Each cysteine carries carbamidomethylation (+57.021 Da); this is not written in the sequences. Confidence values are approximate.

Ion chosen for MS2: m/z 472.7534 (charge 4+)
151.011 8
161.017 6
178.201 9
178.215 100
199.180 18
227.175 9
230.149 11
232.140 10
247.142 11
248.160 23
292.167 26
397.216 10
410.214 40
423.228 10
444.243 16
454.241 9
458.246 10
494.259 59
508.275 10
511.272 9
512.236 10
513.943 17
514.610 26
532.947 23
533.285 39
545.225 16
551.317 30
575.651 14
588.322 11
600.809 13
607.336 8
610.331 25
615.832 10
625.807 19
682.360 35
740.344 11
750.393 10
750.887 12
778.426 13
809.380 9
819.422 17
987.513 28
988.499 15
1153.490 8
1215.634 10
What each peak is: y2-H2O = 230.149, y2 = 248.160, b2 = 292.167, y7²⁺ = 410.214, int(PGK(+114.04)G) = 454.241, y9²⁺ = 494.259, y15³⁺ = 532.947, y15³⁺ iso1 = 533.285, y5 = 551.317, y16³⁺ = 575.651, y12²⁺ = 600.809, int(PGK(+114.04)GGV) = 610.331, y6 = 682.360, y14²⁺ = 750.393, y7 = 819.422, y9 = 987.513
Best match: YKPGK(+114.04)GGVPAHMFGVTK [probable, 95%]
Mods: a diglycine remnant of ubiquitin on K5
Molecular formula: C86H134N24O22S
Calculated mass: 1886.9825 Da
Explained intensity: 48%
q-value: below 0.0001
Residues the ladder does not order: G4-K5, G6-V8, P9-A10, F13-V15, T16-K17

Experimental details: Sample organism: Homo sapiens. Sample details: strain: HEK293T; material: cells; genotype: mysterin RING finger mutant (H4014N) overexpression; extract: K-ε-GG ubiquitin remnant peptide enrichment. The peptides come from proteins digested with trypsin. Instrument: Orbitrap Fusion Lumos (fragmentation by HCD).